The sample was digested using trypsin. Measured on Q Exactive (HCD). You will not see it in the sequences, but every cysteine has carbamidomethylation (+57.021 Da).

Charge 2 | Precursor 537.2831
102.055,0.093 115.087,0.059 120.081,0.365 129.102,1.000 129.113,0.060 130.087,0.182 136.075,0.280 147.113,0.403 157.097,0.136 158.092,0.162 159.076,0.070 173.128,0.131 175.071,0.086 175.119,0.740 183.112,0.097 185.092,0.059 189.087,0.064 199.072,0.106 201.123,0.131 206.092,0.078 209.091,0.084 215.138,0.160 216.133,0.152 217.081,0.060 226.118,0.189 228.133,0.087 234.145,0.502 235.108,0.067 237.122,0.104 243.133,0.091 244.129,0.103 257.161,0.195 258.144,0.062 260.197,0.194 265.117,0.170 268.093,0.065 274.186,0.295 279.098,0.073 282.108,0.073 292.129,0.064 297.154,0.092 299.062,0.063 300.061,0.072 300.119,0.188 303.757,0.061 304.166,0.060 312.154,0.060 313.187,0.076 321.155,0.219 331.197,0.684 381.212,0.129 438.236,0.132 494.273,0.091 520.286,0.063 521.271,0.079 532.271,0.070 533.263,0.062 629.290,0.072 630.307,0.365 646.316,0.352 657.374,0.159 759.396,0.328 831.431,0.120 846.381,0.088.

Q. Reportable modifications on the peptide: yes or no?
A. No modifications to list.

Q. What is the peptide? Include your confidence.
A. ADKLNEEVR (prob. 99%)

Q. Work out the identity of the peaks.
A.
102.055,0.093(immonium E) 115.087,0.059(?) 120.081,0.365(?) 129.102,1.000(?) 129.113,0.060(immonium R) 130.087,0.182(?) 136.075,0.280(?) 147.113,0.403(?) 157.097,0.136(?) 158.092,0.162(y1-NH3) 159.076,0.070(a2) 173.128,0.131(?) 175.071,0.086(?) 175.119,0.740(y1) 183.112,0.097(?) 185.092,0.059(?) 189.087,0.064(?) 199.072,0.106(?) 201.123,0.131(?) 206.092,0.078(?) 209.091,0.084(?) 215.138,0.160(?) 216.133,0.152(?) 217.081,0.060(?) 226.118,0.189(?) 228.133,0.087(?) 234.145,0.502(?) 235.108,0.067(?) 237.122,0.104(?) 243.133,0.091(?) 244.129,0.103(?) 257.161,0.195(y2-NH3) 258.144,0.062(?) 260.197,0.194(?) 265.117,0.170(?) 268.093,0.065(?) 274.186,0.295(y2) 279.098,0.073(?) 282.108,0.073(?) 292.129,0.064(?) 297.154,0.092(b3-H2O) 299.062,0.063(?) 300.061,0.072(?) 300.119,0.188(?) 303.757,0.061(?) 304.166,0.060(?) 312.154,0.060(?) 313.187,0.076(?) 321.155,0.219(?) 331.197,0.684(?) 381.212,0.129(?) 438.236,0.132(?) 494.273,0.091(?) 520.286,0.063(?) 521.271,0.079(?) 532.271,0.070(y4) 533.263,0.062(?) 629.290,0.072(y5-NH3) 630.307,0.365(?) 646.316,0.352(y5) 657.374,0.159(?) 759.396,0.328(y6) 831.431,0.120(?) 846.381,0.088(?).

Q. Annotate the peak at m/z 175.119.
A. m/z 175.119 represents y1, namely the last residue (R), charge 1+.

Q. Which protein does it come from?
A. Tropomyosin-2 (Tm2, P09491), residues 36 to 44.

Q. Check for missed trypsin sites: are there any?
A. The sequence shows 1: after K3.

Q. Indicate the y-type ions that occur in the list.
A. y1, y2, y4, y5 and y6.